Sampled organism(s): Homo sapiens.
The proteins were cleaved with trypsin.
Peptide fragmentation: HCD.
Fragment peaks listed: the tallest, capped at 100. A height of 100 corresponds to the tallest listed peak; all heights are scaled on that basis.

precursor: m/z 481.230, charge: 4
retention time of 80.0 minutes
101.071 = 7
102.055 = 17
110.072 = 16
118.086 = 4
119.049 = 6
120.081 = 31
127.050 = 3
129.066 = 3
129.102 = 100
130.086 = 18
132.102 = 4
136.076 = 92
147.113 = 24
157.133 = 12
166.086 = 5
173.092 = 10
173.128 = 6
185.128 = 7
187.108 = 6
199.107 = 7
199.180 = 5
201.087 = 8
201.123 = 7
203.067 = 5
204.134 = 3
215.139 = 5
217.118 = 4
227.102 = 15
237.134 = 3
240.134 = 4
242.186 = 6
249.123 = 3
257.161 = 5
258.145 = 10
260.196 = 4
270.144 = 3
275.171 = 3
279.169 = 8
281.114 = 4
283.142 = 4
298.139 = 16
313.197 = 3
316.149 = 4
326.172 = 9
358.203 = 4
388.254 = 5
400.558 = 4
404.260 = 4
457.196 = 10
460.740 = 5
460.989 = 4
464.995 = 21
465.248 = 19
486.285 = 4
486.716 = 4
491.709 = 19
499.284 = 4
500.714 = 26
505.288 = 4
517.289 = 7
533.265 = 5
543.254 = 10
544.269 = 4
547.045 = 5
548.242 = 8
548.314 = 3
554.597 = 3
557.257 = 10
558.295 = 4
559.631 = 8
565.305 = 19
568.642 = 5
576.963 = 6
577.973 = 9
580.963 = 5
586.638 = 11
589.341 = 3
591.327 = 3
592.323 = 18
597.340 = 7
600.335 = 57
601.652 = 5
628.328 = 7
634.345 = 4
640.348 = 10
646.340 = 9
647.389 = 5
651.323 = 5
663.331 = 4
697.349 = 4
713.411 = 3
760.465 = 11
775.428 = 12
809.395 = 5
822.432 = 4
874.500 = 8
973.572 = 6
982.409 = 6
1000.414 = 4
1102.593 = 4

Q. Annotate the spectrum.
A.
147.113  y1 +K
275.171  y2 +Q
388.254  y3 +L
646.340  y5 +EE
809.395  y6 +Y
129.066  b2 +AG
457.196  b8^2
1000.414  b9 +S
500.714  b9^2
557.257  b10^2 +I
129.102  y1-H2O
130.086  y1-NH3
257.161  y2-H2O
258.145  y2-NH3
499.284  y4-H2O
628.328  y5-H2O
982.409  b9-H2O
491.709  b9-H2O^2
101.071  a2
298.139  internal-DSI-H2O
316.149  internal-DSI
102.055  E immonium
110.072  H immonium
120.081  F immonium
136.076  Y immonium

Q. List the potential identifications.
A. AGDFHRNDSIYEELQK
Reliability: confident, 99%

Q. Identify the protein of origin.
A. Bis(5'-adenosyl)-triphosphatase (FHIT, P49789), residues 104 to 119.

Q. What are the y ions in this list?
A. y1, y2, y3, y5 and y6.